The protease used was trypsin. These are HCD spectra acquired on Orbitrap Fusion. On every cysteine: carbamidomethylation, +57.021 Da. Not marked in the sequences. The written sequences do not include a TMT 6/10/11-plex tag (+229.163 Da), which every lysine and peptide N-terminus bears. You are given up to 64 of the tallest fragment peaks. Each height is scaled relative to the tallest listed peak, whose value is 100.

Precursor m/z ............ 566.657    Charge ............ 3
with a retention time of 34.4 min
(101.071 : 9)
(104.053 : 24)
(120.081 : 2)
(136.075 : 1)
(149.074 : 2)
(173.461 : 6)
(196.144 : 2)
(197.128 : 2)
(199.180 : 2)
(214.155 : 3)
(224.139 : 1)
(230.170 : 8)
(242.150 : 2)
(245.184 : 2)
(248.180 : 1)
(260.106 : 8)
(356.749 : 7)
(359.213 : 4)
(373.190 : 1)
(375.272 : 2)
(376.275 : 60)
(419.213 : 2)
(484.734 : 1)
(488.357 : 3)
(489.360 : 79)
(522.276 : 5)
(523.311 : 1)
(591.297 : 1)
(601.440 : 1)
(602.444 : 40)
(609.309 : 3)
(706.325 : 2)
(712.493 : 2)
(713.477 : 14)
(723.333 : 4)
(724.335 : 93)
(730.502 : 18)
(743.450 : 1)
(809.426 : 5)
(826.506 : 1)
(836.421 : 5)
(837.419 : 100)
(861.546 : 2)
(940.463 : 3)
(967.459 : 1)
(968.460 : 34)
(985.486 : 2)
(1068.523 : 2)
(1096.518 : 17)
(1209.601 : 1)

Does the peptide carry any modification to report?
No, nothing to report.

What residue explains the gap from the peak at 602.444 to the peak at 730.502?
The step is 128.058; glutamine (Q) has residue mass 128.059 and matches it.

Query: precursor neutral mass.
1696.949 Da [(m/z − 1.00728) × 3].

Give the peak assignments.
| m/z | ion |
|---|---|
| 376.28 | y1+ +K |
| 489.36 | y2+ +L |
| 245.18 | y2++ |
| 602.44 | y3+ +L |
| 730.50 | y4+ +Q |
| 861.55 | y5+ +M |
| 359.21 | b1+ +E |
| 522.28 | b2+ +Y |
| 609.31 | b3+ +S |
| 724.34 | b4+ +D |
| 837.42 | b5+ +L |
| 968.46 | b6+ +M |
| 1096.52 | b7+ +Q |
| 1209.60 | b8+ +L |
| 712.49 | y4-H2O+ |
| 713.48 | y4-NH3+ |
| 591.30 | b3-H2O+ |
| 706.33 | b4-H2O+ |
| 809.43 | a5+ |
| 940.46 | a6+ |
| 1068.52 | a7+ |
| 214.16 | internal QL-CO |
| 242.15 | internal QL |
| 260.11 | internal MQ |
| 373.19 | internal LMQ |
| 101.07 | immonium Q |
| 104.05 | immonium M |
| 136.08 | immonium Y |
| 230.17 | whole tag |

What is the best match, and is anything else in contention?
EYSDLMQLLK, 99%

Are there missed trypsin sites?
Zero.

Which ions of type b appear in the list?
b1, b2, b3, b4, b5, b6, b7 and b8.

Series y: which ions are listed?
y1, y2, y3, y4 and y5.